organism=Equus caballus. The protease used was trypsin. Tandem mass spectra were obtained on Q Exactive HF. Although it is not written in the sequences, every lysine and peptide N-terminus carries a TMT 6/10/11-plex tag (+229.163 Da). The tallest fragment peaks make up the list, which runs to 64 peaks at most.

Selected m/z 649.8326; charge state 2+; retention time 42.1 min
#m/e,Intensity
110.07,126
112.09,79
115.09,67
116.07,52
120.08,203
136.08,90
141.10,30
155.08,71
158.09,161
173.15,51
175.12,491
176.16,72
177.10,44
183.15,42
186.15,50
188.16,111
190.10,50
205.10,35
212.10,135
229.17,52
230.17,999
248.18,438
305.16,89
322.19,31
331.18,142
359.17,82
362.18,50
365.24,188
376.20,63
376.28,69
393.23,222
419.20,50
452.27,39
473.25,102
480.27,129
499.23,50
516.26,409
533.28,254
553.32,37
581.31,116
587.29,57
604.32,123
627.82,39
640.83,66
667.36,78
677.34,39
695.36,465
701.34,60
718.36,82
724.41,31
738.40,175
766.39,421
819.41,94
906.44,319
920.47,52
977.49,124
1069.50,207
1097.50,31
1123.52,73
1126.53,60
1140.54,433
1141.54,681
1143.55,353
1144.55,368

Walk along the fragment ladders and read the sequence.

The precursor appears at m/z 649.8326 with charge 2+; its neutral mass is 1297.651 Da.

Series: y; read from: C-terminus; start: water plus a proton (19.018):
y1 175.12: +156.10 = R
y2 322.19: +147.07 = F
y 533.28: +211.09 = maybe N + P; order not shown
y 604.32: +71.04 = A
y 718.36: +114.04 = N
y 819.41: +101.05 = T
y 906.44: +87.03 = S
The gap from the last y ion to the whole peptide (MH+) is 392.22, which corresponds to Y with the terminal +229.16

b series, read from the N-terminus, beginning at a proton (1.007):
b1 393.23: +392.22 = Y with the terminal +229.16
b2 480.27: +87.04 = S
b3 581.31: +101.04 = T
b4 695.36: +114.05 = N
b5 766.39: +71.03 = A
b7 920.47: +154.08 = maybe G + P; order not shown
b8 977.49: +57.02 = G
The whole peptide (MH+ - H2O) lies 303.16 above the last b ion, matching maybe F + R; order not shown

These steps get as far as YSTNA<gap 154.08>GFR, leaving the gaps open.

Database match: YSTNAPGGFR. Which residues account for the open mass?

PG accounts for the 154.08 gap (calc. 154.074).
Total: 1297.662 Da calculated, 1297.651 Da from the precursor.

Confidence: secure
Fragment annotation: Imm-R-NH3 = 112.09, Imm-F = 120.08, Imm-Y = 136.08, int(PG) = 155.08, y1-NH3 = 158.09, y1 = 175.12, int(GF-CO) = 177.10, int(GF) = 205.10, int(PGG) = 212.10, cleaved tag = 230.17, y2-NH3 = 305.16, y2 = 322.19, int(PGGF) = 359.17, y3-NH3 = 362.18, a1 = 365.24, b1 = 393.23, y4-NH3 = 419.20, a2 = 452.27, b2 = 480.27, y5-NH3 = 516.26, y5 = 533.28, a3 = 553.32, b3 = 581.31, y6-NH3 = 587.29, y6 = 604.32, precursor-H2O++ = 640.83, a4 = 667.36, b4-H2O = 677.34, b4 = 695.36, y7-NH3 = 701.34, y7 = 718.36, a5 = 738.40, b5 = 766.39, y8 = 819.41, y9 = 906.44, b7 = 920.47, b8 = 977.49